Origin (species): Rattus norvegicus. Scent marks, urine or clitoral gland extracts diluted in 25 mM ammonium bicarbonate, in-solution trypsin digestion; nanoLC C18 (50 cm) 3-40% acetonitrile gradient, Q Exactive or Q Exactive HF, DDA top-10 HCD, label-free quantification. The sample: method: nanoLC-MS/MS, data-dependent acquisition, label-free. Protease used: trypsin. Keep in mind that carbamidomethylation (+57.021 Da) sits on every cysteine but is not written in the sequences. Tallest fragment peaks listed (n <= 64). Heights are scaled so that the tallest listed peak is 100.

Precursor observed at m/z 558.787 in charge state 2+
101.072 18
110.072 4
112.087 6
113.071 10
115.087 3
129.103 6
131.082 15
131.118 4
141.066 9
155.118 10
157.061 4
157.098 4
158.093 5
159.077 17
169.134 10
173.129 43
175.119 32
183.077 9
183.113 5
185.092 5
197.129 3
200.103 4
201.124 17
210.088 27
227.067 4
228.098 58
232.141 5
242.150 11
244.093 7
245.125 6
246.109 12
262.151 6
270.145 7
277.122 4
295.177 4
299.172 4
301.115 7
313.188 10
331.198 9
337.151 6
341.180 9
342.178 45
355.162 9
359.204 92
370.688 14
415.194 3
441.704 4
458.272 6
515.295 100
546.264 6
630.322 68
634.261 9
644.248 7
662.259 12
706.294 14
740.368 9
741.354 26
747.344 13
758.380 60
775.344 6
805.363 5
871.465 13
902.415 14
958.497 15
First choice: ASSLQDGVPSR
Posterior probability: 99%
Calculated mass: 1115.5571 Da
Intensity explained: 67%
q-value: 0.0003
Order not shown by the fragments: A1-S2, L4-Q5
Interpreted peaks: 515.295 [y5]; 359.204 [y3]; 630.322 [y6]; 228.098 [b3-H2O]; 342.178 [y3-NH3]; 173.129 [int SL-CO]; 175.119 [y1]; 101.072 [imm. Q]; 201.124 [int SL]; 159.077 [b2]; 958.497 [y9]; 131.082 [a2]; 370.688 [y7-H2O^2]; 871.465 [y8]; 246.109 [b3]; 242.150 [int LQ]; 169.134 [int VP-CO]; 341.180 [b4-H2O]; 141.066 [b2-H2O]; 244.093 [int QD]; 301.115 [int QDG]; 458.272 [y4]; 262.151 [y2]; 245.125 [y2-NH3]; 112.087 [imm. R-NH3]; 129.103 [int GV-CO]; 185.092 [int PS]; 158.093 [y1-NH3]; 183.113 [int SL-H2O]; 157.098 [int GV]; 197.129 [int VP]